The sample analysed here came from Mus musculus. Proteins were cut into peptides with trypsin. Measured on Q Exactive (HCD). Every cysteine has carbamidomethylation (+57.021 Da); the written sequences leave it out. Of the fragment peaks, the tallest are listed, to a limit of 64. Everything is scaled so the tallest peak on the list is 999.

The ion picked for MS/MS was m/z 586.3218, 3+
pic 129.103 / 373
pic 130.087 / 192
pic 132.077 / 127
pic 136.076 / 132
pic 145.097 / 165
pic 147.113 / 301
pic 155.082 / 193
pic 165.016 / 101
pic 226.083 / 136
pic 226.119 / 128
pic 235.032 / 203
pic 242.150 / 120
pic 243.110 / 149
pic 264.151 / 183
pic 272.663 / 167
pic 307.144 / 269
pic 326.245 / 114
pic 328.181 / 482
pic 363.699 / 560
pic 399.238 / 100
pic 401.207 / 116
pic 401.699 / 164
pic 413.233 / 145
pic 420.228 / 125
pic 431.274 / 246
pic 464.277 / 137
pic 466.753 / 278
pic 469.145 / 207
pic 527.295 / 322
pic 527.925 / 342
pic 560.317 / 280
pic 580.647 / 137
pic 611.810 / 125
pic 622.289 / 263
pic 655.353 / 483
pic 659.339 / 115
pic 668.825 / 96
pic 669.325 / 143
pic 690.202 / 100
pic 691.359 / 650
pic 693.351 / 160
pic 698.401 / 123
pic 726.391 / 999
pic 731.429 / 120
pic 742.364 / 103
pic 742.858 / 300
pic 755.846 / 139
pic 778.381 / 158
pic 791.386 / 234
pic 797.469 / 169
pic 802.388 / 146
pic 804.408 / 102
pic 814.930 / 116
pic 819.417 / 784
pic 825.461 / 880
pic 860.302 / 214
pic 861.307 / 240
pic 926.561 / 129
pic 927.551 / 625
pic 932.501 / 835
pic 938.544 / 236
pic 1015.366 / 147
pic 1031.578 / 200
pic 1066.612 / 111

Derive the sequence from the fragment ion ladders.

Charge 3+ and m/z 586.3218 put the neutral mass of the precursor at 1755.944 Da.

In the y series, reading runs from the C-terminus and begins at water plus a proton (19.018):
y1 147.113: +128.095 = K
y3 431.274: +284.161 = perhaps Q + R (order unknown)
y4 560.317: +129.043 = E
y5 691.359: +131.042 = M
y6 819.417: +128.058 = Q
y7 932.501: +113.084 = L/I
y8 1031.578: +99.077 = V
MH+ minus the last y ion: 725.37 = residues not identified by this step

With a proton (1.007) as the starting point, the b ladder from the N-terminus reads:
b(n) 399.238: +398.231 = residues not identified by this step
b(n) 527.295: +128.057 = Q
b(n) 655.353: +128.058 = Q
b(n) 726.391: +71.038 = A
b(n) 825.461: +99.070 = V
b(n) 938.544: +113.083 = L/I
b(n) 1066.612: +128.068 = Q

So far the sequence reads {398.231}QQAVLQME{284.161}K, with masses in place of the unread parts. I and L are not distinguished.

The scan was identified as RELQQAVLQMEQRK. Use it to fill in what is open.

398.231: REL, 398.228 by calculation
284.161: QR, 284.160 by calculation
The whole peptide comes to 1755.941 Da, against 1755.944 measured.

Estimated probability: 99%
What each peak is:
129.103 → y(1)-H2O+
130.087 → y(1)-NH3+
147.113 → y(1)+
242.150 → int(LQ)
264.151 → b(4)++
328.181 → b(5)++
363.699 → b(6)++
399.238 → b(3)+
401.207 → y(6)-H2O++
401.699 → y(6)-NH3++
413.233 → b(7)++
431.274 → y(3)+
466.753 → y(7)++
527.295 → b(4)+
560.317 → y(4)+
580.647 → precursor-NH3+++
655.353 → b(5)+
691.359 → y(5)+
698.401 → a(6)+
726.391 → b(6)+
797.469 → a(7)+
802.388 → y(6)-NH3+
819.417 → y(6)+
825.461 → b(7)+
932.501 → y(7)+
938.544 → b(8)+
1031.578 → y(8)+
1066.612 → b(9)+